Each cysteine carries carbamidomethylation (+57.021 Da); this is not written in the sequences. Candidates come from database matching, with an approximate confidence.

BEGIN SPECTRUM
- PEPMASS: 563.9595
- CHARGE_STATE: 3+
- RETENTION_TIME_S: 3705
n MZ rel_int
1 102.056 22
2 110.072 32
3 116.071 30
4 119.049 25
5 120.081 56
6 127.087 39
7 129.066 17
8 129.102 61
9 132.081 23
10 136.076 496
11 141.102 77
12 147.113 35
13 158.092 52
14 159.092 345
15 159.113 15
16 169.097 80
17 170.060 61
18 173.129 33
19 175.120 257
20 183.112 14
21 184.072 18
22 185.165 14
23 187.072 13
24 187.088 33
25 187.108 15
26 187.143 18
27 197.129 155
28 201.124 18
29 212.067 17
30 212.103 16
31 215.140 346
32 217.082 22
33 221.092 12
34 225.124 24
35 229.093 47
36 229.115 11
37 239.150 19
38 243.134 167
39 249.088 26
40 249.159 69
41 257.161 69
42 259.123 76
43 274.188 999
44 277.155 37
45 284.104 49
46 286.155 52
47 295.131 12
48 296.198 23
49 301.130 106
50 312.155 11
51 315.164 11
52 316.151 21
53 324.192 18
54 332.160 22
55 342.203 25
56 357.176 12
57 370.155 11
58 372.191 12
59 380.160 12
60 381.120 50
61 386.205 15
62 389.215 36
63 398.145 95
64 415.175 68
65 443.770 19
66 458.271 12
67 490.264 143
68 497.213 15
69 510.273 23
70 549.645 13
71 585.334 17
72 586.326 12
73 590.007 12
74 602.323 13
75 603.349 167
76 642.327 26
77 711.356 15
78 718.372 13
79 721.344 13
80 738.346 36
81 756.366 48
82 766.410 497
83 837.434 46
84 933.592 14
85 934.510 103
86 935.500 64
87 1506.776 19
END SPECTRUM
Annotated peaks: y1 +R = 175.120, y2 +V = 274.188, y3 +D = 389.215, y4 +T = 490.264, y5 +L = 603.349, y6 +Y = 766.410, y8 +PA = 934.510, b2 +EL = 243.134, b3 +V = 342.203, b5 +WN = 642.327, b6 +N = 756.366, y1-NH3 = 158.092, y2-NH3 = 257.161, y3-NH3 = 372.191, y5-H2O = 585.334, y5-NH3 = 586.326, b2-H2O = 225.124, b3-H2O = 324.192, b4-H2O = 510.273, a1 = 102.056, a2 = 215.140, int. PA-CO = 141.102, int. PA = 169.097, int. NP = 212.103, int. TD = 217.082, int. NN = 229.093, int. YL-CO = 249.159, int. YL = 277.155, int. VW = 286.155, int. WN = 301.130, int. TDV = 316.151, int. PAY = 332.160, int. WNN = 415.175, Imm-Y = 136.076, Imm-W = 159.092
Potential peptides: {"ELVWNNPAYLTDVR": "99%"}
Mods: none | Formula: C77H116N20O23 | Calculated mass: 1688.8522 Da | Error: +2.6 ppm | Matched intensity: 75% | Bond coverage: 10 of 13 | Observed mass: 1688.857 Da

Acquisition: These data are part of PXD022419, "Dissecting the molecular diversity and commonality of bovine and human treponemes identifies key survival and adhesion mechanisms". Sample conditions: material: cell pellet. The protease used was trypsin. For these measurements the instrument was Q Exactive.